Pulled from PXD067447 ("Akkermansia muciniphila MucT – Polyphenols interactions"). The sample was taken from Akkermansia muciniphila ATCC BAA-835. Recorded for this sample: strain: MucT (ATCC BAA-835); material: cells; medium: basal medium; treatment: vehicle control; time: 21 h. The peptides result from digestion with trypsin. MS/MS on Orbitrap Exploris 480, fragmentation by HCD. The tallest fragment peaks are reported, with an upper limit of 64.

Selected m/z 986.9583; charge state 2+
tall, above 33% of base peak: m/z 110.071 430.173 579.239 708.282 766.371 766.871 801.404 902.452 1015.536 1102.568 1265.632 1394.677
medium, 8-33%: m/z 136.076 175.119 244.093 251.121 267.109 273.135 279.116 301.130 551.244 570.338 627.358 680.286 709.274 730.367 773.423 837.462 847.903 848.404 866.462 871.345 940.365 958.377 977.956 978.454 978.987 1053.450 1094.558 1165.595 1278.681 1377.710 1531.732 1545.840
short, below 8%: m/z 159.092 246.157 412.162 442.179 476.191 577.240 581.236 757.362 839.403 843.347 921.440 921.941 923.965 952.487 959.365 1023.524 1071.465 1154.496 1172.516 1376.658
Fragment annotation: 175.12 (y1 +R), 246.16 (y2 +A), 570.34 (y5 +PLN), 627.36 (y6 +G), 730.37 (y7 +C), 801.40 (y8 +A), 902.45 (y9 +T), 1015.54 (y10 +L), 1102.57 (y11 +S), 1265.63 (y12 +Y), 1394.68 (y13 +E), 1531.73 (y14 +H), 766.37 (y14++), 847.90 (y15++ +Y), 921.44 (y16++ +F), 279.12 (b2 +MF), 442.18 (b3 +Y), 579.24 (b4 +H), 708.28 (b5 +E), 871.35 (b6 +Y), 958.38 (b7 +S), 1071.47 (b8 +L), 1172.52 (b9 +T), 1376.66 (y13-H2O), 757.36 (y14-H2O++), 940.37 (b7-H2O), 1053.45 (b8-H2O), 1154.50 (b9-H2O), 251.12 (a2), 551.24 (a4), 680.29 (a5), 843.35 (a6), 977.96 (precursor-H2O++), 267.11 (int HE), 273.14 (int YH-CO), 301.13 (int YH), 412.16 (int YHE-H2O), 430.17 (int YHE), 577.24 (int FYHE), 110.07 (imm. H), 136.08 (imm. Y), 766.87 (y14++ iso1), 848.40 (y15++ iso1), 921.94 (y16++ iso1), 978.45 (precursor-H2O++ iso1)
Proposed peptide: MFYHEYSLTACGPLNAR
ID confidence: 0.99
Competing matches: none
Formula: C88H129N23O25S2 | Mass error: +2.5 ppm | Matched intensity: 82% | Source protein: Enolase C-terminal domain-containing protein (Amuc_1816, B2UN23) | Location: 1-17 | Protein's organism: Akkermansia muciniphila | Neutral mass: 1971.902 Da